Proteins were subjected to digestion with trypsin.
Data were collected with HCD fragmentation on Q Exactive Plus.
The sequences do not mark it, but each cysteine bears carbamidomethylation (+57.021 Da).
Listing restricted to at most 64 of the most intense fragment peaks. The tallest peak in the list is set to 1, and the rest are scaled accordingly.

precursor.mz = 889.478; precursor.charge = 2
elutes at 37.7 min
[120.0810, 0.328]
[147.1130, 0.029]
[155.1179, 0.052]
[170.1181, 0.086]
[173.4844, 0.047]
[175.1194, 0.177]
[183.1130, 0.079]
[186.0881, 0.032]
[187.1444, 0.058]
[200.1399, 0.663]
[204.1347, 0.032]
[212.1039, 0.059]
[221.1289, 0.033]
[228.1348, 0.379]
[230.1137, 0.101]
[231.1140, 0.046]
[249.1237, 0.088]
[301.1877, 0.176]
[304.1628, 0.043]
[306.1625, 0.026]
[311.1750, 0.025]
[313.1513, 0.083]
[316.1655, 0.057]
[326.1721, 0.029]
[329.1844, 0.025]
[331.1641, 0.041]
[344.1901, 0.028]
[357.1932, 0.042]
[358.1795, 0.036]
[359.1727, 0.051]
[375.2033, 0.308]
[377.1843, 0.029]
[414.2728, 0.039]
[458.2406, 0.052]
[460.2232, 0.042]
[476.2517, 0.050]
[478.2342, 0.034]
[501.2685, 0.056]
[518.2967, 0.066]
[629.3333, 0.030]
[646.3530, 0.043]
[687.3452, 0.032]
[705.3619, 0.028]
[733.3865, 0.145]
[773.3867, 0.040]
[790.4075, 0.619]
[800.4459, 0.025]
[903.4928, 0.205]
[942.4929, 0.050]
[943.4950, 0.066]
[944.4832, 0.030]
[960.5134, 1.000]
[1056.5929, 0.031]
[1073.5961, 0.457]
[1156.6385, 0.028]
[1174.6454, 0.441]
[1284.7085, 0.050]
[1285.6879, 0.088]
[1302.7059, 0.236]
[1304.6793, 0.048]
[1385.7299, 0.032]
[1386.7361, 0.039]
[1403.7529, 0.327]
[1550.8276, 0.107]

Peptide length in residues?
Residue count: 15.

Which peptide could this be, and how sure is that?
NLFTQTLGLGSQK[hydroxyisobutyryl]ER
ID confidence: 0.90

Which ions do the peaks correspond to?
120.0810 -> imm F | 175.1194 -> y1 | 200.1399 -> a2 | 212.1039 -> int. TQ-H2O | 221.1289 -> int. FT-CO | 228.1348 -> b2 | 230.1137 -> int. TQ | 231.1140 -> int. FT-H2O | 249.1237 -> int. FT | 304.1628 -> y2 | 313.1513 -> int. TQT-H2O | 331.1641 -> int. TQT | 357.1932 -> b3-H2O | 358.1795 -> b3-NH3 | 359.1727 -> int. FTQ-H2O | 375.2033 -> b3 | 377.1843 -> int. FTQ | 458.2406 -> b4-H2O | 476.2517 -> b4 | 478.2342 -> int. FTQT | 501.2685 -> y3-NH3 | 518.2967 -> y3 | 629.3333 -> y4-NH3 | 646.3530 -> y4 | 687.3452 -> b6-H2O | 705.3619 -> b6 | 733.3865 -> y5 | 773.3867 -> y6-NH3 | 790.4075 -> y6 | 903.4928 -> y7 | 943.4950 -> y8-NH3 | 960.5134 -> y8 | 1073.5961 -> y9 | 1156.6385 -> y10-H2O | 1174.6454 -> y10 | 1285.6879 -> y11-NH3 | 1302.7059 -> y11 | 1385.7299 -> y12-H2O | 1386.7361 -> y12-NH3 | 1403.7529 -> y12 | 1550.8276 -> y13